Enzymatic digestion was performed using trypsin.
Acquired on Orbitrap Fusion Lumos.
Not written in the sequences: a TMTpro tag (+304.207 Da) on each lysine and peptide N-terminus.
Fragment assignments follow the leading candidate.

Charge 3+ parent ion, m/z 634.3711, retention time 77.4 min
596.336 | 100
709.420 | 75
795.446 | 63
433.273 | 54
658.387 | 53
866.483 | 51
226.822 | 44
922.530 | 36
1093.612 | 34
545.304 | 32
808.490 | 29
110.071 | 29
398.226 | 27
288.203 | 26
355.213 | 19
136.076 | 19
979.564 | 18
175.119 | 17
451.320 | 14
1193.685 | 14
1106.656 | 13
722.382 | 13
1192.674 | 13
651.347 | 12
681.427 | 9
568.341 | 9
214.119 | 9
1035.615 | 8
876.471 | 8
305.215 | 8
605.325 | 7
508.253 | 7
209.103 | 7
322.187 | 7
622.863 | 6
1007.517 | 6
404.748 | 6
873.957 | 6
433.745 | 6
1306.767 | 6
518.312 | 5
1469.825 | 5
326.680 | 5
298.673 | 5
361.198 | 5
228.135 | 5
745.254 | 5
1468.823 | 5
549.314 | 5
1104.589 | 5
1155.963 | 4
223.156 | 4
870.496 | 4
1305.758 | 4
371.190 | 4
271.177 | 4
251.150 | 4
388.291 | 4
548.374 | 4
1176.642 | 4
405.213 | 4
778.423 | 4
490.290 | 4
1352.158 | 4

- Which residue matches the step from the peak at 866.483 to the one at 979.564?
  Delta = 113.081; match: leucine or isoleucine (L/I) (residue mass 113.084).

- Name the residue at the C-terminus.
  Arginine, R.

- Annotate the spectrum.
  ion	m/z
y1	175.119
y2	288.203
y4	545.304
y5	658.387
y6	795.446
y6 2+	398.226
y7	866.483
y7 2+	433.745
y8	979.564
y8 2+	490.290
y9	1093.612
y10	1192.674
y11	1305.758
y12	1468.823
b1	433.273
b2	596.336
b3	709.420
b4	808.490
b5	922.530
b6	1035.615
b7	1106.656
y2-NH3	271.177
y6-NH3	778.423
a2	568.341
a3	681.427
internal-AH	209.103
internal-VN	214.119
internal-HL-CO	223.156
internal-NL	228.135
internal-HL	251.150
internal-LAH	322.187
internal-LQE	371.190
internal-HLQE	508.253
H immonium	110.071
Y immonium	136.076
intact tag	305.215
y10 iso1	1193.685
y11 iso1	1306.767
y12 iso1	1469.825

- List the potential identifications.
  QYLVNLAHLQEIR (almost certain)